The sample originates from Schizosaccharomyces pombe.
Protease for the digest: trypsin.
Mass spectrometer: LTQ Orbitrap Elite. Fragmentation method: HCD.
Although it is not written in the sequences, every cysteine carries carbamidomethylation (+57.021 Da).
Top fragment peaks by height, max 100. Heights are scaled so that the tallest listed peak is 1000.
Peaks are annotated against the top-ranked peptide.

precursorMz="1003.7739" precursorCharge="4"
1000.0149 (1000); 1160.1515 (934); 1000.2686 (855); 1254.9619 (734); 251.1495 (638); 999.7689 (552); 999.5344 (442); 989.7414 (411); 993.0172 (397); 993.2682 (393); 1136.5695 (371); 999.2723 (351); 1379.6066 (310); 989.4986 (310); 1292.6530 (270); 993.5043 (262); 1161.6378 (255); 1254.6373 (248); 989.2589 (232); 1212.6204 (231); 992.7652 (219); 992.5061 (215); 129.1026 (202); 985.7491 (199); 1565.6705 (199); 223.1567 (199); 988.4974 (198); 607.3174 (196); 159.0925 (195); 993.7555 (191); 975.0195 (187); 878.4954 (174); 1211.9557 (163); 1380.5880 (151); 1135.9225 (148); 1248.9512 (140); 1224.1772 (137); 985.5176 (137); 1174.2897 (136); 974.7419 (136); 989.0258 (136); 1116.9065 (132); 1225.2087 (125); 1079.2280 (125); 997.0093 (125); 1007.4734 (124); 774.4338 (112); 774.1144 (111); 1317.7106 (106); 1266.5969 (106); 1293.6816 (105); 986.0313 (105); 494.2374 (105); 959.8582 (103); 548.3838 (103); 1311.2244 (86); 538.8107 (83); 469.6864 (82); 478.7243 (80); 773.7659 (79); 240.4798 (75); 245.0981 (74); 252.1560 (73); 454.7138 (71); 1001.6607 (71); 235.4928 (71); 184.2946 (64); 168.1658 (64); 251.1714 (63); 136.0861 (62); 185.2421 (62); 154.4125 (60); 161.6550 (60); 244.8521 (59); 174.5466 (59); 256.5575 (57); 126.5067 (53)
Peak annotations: immonium W 159.09; a2 223.16; b2 251.15; b8 2+ 454.71; b4 494.24; b5 607.32; y20 3+ 773.77; y22 3+ 878.50; p-H2O 4+ 999.27; p-NH3 4+ 999.53; b9 1007.47; y28 3+ 1116.91; y29 3+ 1135.92; y20 2+ 1160.15; y21 2+ 1224.18; y32 3+ 1254.64; y32 3+ M+1 1254.96; b12 1379.61; b13 1565.67
Sequence: HLENLGDEVEQDWKPLVIEQIPTRDDVEAILLER
Confidence: 90%
Modified residues: none
Elemental formula: C177H283N47O59
Calculated mass: 4011.0589 Da
Precursor mass error: +1.9 ppm
Intensity explained: 34%
Backbone bonds with an ion: 9 of 33
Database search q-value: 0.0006
Source protein: Pre-mRNA-splicing factor cwf12 (cwf12, O74370)
Measured neutral mass: 4011.066 Da